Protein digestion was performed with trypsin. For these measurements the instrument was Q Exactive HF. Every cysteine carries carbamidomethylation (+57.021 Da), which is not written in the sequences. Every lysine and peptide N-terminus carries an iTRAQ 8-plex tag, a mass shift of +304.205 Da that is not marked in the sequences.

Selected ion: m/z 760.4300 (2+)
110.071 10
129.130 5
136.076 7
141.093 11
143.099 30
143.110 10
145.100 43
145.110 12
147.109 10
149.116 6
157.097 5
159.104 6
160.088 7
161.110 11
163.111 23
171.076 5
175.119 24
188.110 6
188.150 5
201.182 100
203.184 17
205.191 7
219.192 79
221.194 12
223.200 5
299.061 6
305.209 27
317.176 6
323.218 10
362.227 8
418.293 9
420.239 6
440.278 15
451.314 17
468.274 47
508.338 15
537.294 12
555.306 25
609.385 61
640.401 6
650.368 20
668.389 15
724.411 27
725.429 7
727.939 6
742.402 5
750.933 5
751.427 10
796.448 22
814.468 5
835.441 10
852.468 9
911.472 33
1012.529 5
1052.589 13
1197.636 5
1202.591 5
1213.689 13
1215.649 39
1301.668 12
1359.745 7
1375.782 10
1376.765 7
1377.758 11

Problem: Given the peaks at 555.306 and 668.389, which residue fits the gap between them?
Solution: The spacing comes out at 113.083. That corresponds to leucine or isoleucine (L/I), residue mass 113.084.

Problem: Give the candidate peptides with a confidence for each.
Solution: YSIQN(+0.98)TGK, probability 0.99

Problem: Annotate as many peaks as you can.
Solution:
| m/z | ion |
|---|---|
| 136.076 | imm. Y |
| 305.209 | cleaved tag |
| 440.278 | a1 |
| 451.314 | y1 |
| 468.274 | b1 |
| 508.338 | y2 |
| 537.294 | b2-H2O |
| 555.306 | b2 |
| 609.385 | y3 |
| 640.401 | a3 |
| 668.389 | b3 |
| 724.411 | y4 |
| 751.427 | prec-H2O²⁺ |
| 796.448 | b4 |
| 835.441 | y5-NH3 |
| 852.468 | y5 |
| 911.472 | b5 |
| 1012.529 | b6 |
| 1052.589 | y7 |